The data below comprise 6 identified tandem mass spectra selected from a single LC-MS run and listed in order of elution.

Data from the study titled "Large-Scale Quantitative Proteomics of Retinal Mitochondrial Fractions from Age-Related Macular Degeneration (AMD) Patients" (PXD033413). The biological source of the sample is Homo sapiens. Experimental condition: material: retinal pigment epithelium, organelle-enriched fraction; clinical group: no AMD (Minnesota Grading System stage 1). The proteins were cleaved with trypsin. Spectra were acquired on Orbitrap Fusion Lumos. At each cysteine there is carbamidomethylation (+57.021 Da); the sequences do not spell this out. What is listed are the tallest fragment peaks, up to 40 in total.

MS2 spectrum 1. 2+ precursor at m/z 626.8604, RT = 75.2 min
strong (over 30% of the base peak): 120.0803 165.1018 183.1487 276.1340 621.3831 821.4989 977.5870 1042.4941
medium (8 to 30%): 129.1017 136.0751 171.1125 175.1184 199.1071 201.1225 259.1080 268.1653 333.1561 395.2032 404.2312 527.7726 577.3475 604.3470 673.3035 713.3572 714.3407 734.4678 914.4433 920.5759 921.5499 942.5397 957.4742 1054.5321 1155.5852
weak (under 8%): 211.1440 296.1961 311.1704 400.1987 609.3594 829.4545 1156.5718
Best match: FQGVSLPVHLR
Probability: 99%
Not ruled out: none close
Neutral mass: 1251.706 Da
Ions assigned:
y1	175.12
y5	621.38
y6	734.47
y7	821.50
y8	920.58
y9	977.59
b2	276.13
b3	333.16
b2-17	259.11
int(LP-28)	183.15
int(SL)	201.12
int(LP)	211.14
imm F	120.08

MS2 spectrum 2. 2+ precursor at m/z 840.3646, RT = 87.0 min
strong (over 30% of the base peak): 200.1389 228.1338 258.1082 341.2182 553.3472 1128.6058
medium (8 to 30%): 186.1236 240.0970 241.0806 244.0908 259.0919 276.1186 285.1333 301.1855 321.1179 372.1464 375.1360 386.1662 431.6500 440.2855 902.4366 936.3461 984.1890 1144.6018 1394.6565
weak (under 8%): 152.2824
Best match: NILVSDMEMNEQQE
Probability: 90%
Not ruled out: none close
Neutral mass: 1678.715 Da
Ions assigned:
y2	276.12
b2	228.13
b3	341.22
b4	440.29
y2-18	258.11
y2-17	259.09
y3-18	386.17
a2	200.14
int(NE)	244.09

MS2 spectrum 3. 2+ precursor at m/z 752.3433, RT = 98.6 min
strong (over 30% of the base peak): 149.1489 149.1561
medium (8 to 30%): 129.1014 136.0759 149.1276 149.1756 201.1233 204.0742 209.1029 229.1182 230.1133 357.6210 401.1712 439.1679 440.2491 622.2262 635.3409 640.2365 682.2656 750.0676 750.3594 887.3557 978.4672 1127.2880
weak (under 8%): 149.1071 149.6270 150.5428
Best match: FTYNPMDPLDYK
Probability: 90%
Not ruled out: none close
Neutral mass: 1502.672 Da
Ions assigned:
y5	635.34
y6	750.36
y8	978.47
y1-18	129.10
imm Y	136.08

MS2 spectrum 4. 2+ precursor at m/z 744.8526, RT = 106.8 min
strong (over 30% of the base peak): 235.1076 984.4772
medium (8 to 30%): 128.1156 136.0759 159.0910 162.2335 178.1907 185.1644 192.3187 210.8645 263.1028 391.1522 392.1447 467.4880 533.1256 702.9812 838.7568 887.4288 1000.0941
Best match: DFELPGDTLYYR
Probability: 90%
Not ruled out: none close
Neutral mass: 1487.691 Da
Ions assigned:
y7	887.43
y8	984.48
b2	263.10
b3	392.14
a2	235.11
imm Y	136.08

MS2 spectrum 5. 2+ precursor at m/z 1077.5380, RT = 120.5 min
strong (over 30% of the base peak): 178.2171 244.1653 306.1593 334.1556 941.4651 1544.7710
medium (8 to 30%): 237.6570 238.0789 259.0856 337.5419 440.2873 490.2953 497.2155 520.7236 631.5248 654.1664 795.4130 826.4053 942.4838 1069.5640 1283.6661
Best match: WFYIDFGGVKPMGSEPVPK
Probability: 90%
Not ruled out: none close
Neutral mass: 2153.061 Da
Ions assigned:
y2	244.17
y4	440.29
y9	941.47
y10	1069.56
y15	1544.77
b2	334.16
b3	497.22
y8-18	826.41
a2	306.16

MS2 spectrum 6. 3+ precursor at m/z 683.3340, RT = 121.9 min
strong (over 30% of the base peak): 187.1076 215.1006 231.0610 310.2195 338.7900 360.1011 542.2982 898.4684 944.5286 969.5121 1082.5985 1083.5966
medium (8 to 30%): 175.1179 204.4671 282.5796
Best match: DDEFSVSSVLASDVIHATR
Probability: 90%
Not ruled out: none close
Neutral mass: 2046.980 Da
Ions assigned:
y1	175.12
y8	898.47
y9	969.51
y10	1082.60
b2	231.06
b3	360.10
int(SV)	187.11
int(DV)	215.10